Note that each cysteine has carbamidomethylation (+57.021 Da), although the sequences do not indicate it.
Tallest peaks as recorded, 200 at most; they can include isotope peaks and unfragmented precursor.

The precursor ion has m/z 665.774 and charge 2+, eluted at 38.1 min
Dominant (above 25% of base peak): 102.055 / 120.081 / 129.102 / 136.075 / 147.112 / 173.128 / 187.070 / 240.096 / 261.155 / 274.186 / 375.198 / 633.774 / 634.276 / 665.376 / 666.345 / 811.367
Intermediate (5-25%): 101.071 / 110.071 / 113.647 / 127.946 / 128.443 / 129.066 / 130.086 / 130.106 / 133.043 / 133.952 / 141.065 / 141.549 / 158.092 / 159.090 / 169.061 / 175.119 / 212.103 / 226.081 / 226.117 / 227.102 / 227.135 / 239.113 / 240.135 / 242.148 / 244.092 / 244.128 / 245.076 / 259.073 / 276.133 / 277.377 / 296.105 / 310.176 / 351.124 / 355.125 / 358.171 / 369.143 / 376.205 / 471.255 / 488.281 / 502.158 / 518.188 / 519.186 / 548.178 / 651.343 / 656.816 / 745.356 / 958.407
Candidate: EGGEM[+15.9949]CYLNNK (99%)
Elemental formula: C53H83N15O21S2
Calculated monoisotopic mass: 1329.5329 Da
Share of listed intensity explained: 52%
Backbone bonds with an ion: 9 of 10
Organism: Mytilus edulis
Labelled peaks:
mz,ion
102.055,a1
129.102,y1-H2O
130.086,y1-NH3
130.106,y1-H2O M+1
133.043,immonium C(cam)
136.075,immonium Y
147.112,y1
169.061,b2-H2O
187.070,b2
226.081,b3-H2O
244.092,b3
244.128,y2-NH3
261.155,y2
355.125,b4-H2O
358.171,y3-NH3
375.198,y3
471.255,y4-NH3
488.281,y4
502.158,b5-H2O
633.774,precursor-CH4SO^2
634.276,precursor-CH4SO^2 M+1
651.343,y5
811.367,y6
958.407,y7

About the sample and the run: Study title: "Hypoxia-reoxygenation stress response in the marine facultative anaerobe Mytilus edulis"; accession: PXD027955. Sample organism: Mytilus edulis. Experimental condition: material: digestive gland mitochondria; extract: phosphoprotein enrichment; treatment: hypoxia-reoxygenation (10 min anoxia, 15 min reoxygenation). Digestion enzyme: trypsin. MS instrument: Q Exactive.